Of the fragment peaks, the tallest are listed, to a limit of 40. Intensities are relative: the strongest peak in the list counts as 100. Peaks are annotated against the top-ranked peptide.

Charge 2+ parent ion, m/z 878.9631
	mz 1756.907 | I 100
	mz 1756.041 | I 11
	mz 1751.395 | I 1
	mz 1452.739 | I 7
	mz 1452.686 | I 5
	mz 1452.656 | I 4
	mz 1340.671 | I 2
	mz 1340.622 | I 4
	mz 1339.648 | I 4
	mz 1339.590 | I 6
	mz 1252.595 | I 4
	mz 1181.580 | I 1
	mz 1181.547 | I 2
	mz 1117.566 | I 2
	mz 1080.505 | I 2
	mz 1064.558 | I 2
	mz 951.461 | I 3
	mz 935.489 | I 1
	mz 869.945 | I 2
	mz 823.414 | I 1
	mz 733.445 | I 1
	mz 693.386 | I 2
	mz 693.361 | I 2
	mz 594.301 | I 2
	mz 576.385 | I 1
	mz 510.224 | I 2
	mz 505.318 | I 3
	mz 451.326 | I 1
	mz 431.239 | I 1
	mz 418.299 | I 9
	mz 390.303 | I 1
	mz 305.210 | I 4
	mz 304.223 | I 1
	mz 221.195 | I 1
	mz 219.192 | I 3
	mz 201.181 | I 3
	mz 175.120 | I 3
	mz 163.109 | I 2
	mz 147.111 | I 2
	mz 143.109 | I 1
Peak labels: {"y1": 175.120, "y4": 431.239, "y5": 594.301, "y6": 693.361, "y8": 951.461, "y9": 1080.505, "y10": 1181.547, "y11": 1252.595, "b1": 418.299, "b6": 935.489, "b7": 1064.558, "a1": 390.303, "prec-H2O 2+": 869.945, "prec": 1756.907}
Proposed sequence: (itraq8)-LSATEEEVYNAAR
Probability correct: 0.99
Modifications: an iTRAQ 8-plex tag on the N-terminus
Formula: C68[13C]7H121N20[15N]O27
Share of listed intensity explained: 64%
Bond coverage: 10 of 12
Precursor neutral mass: 1755.912 Da
Residues the ladder does not order: N10-A12

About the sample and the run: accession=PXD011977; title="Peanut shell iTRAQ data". The sample originates from Arachis hypogaea. Sample details: run type: fraction series; material: shell; extract: high-pH reversed-phase peptide fraction; itraq channels: mixed treatment conditions. The enzyme used for digestion was trypsin. The data come from TripleTOF 5600.